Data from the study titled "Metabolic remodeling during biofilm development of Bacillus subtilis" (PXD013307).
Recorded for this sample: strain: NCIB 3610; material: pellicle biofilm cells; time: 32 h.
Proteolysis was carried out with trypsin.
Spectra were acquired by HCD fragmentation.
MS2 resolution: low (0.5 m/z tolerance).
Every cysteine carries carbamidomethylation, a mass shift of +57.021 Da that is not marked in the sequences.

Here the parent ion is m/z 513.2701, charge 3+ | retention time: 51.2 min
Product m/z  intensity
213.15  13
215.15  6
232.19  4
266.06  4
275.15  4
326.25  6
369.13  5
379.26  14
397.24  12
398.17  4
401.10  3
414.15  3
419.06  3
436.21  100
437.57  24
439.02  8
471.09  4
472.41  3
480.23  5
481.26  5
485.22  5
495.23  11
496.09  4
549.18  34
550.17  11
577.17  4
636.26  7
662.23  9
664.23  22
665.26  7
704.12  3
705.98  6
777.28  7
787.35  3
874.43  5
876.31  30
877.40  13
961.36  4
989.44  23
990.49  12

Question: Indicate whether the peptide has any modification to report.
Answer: None to report.

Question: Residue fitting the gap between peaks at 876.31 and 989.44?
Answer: Difference 113.13, in line with leucine or isoleucine (L/I) (residue mass 113.08).

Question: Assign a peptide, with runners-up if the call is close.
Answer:
1. MGAHPGLPDLLGFGR 99%

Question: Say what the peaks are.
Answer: y5++ (275.15), a4 (369.13), y3 (379.26), b4 (397.24), b4 isotope (398.17), y4-NH3 (419.06), y4 (436.21), y8++ (437.57), b9++ (439.02), y9-H2O++ (485.22), b10++ (495.23), y5 (549.18), y5 isotope (550.17), y6 (662.23), b7 (664.23), b7 isotope (665.26), y14++ (704.12), y7 (777.28), y8 (874.43), b9 (876.31), b9 isotope (877.40), b10 (989.44), b10 isotope (990.49)

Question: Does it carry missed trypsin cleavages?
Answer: No.

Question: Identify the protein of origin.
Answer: 5-oxoprolinase subunit A (pxpA, P42963), residues 60 to 74.

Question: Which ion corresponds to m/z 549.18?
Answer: The peak at m/z 549.18 belongs to y5, i.e. the last 5 residues (LGFGR), charge 1+.